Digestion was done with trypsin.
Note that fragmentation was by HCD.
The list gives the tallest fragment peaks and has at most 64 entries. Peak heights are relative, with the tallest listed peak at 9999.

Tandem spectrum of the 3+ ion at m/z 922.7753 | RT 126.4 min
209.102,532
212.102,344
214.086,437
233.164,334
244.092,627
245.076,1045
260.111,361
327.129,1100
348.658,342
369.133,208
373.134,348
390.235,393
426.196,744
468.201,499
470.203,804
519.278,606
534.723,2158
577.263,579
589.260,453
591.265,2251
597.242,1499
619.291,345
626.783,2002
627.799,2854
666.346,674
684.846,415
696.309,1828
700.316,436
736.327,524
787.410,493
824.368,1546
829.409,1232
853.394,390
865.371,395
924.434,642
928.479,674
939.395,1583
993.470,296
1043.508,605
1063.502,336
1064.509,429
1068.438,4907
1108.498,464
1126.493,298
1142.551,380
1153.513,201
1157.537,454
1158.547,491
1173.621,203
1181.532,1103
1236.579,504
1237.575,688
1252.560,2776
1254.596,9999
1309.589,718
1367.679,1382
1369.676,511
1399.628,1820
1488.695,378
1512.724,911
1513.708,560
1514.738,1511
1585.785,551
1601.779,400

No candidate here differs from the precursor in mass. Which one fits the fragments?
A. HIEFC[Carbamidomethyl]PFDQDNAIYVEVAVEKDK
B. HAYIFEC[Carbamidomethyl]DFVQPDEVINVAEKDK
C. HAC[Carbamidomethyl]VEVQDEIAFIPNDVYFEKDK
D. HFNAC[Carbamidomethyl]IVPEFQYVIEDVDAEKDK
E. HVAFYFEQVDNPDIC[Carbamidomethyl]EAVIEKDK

Choose C, HAC[Carbamidomethyl]VEVQDEIAFIPNDVYFEKDK. The number of matched b and y ions is 2 for A, 3 for B, 30 for C, 3 for D and 3 for E.

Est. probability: 99%
Peak assignments: 1254.596 -> y10, 1068.438 -> b9, 627.799 -> y10++, 1252.560 -> b11, 591.265 -> b10++, 534.723 -> b9++, 626.783 -> b11++, 696.309 -> b6, 1399.628 -> b12, 939.395 -> b8, 824.368 -> b7, 1514.738 -> y12, 597.242 -> b5, 1367.679 -> y11, 829.409 -> y6, 1181.532 -> b10, 327.129 -> internal-PND, 245.076 -> internal-DE, 1512.724 -> b13, 470.203 -> b8++, 426.196 -> internal-PNDV, 1237.575 -> y10-NH3, 666.346 -> y5, 928.479 -> y7, 244.092 -> internal-QD, 519.278 -> y4, 1043.508 -> y8, 1585.785 -> y13, 209.102 -> b2, 736.327 -> internal-PNDVYF, 1236.579 -> y10-H2O, 468.201 -> b4, 1158.547 -> y9 isotope, 1157.537 -> y9, 589.260 -> internal-PNDVY, 700.316 -> b12++, 390.235 -> y3, 853.394 -> b15-H2O++, 373.134 -> internal-QDE, 619.291 -> y10-NH3++, 212.102 -> internal-PN, 348.658 -> b6++, 369.133 -> b3